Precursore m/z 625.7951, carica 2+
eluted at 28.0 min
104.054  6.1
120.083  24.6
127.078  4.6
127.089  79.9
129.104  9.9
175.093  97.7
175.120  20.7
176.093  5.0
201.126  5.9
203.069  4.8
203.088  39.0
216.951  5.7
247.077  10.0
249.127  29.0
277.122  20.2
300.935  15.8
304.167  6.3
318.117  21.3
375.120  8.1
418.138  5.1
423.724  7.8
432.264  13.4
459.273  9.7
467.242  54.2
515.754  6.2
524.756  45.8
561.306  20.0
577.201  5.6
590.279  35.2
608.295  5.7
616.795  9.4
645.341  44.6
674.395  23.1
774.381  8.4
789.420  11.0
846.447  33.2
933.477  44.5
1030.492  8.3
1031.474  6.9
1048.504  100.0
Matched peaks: {"104.054": "imm(M)", "175.093": "a2", "175.120": "y1", "203.069": "DS internal", "203.088": "b2", "247.077": "MD internal", "304.167": "y2", "318.117": "b3", "375.120": "DSGD internal", "423.724": "y7++", "432.264": "y3", "467.242": "y8++", "515.754": "y9-H2O++", "524.756": "y9++", "561.306": "y4", "577.201": "b6", "590.279": "y10++", "616.795": "precursor-H2O++", "674.395": "y5", "789.420": "y6", "846.447": "y7", "933.477": "y8", "1030.492": "y9-H2O", "1031.474": "y9-NH3", "1048.504": "y9"}
Candidate peptides:
1) AMDSGDIEKER (confident, 99%)
Mods: none
Elemental formula: C49H83N15O21S
Calculated mass: 1249.5609 Da
Backbone bonds with an ion: 10 of 10
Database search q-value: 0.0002
Precursor neutral mass: 1249.576 Da
Residues the ladder does not order: none

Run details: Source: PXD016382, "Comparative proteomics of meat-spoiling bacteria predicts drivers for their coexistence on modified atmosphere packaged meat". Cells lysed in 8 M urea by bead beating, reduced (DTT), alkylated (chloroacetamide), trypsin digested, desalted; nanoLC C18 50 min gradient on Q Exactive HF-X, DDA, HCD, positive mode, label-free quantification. Sample details: material: bacterial cells; medium: meat simulation medium; time: exponential growth phase. Proteolysis: trypsin. Instrument used: Q Exactive HF-X. Fragmentation used: HCD.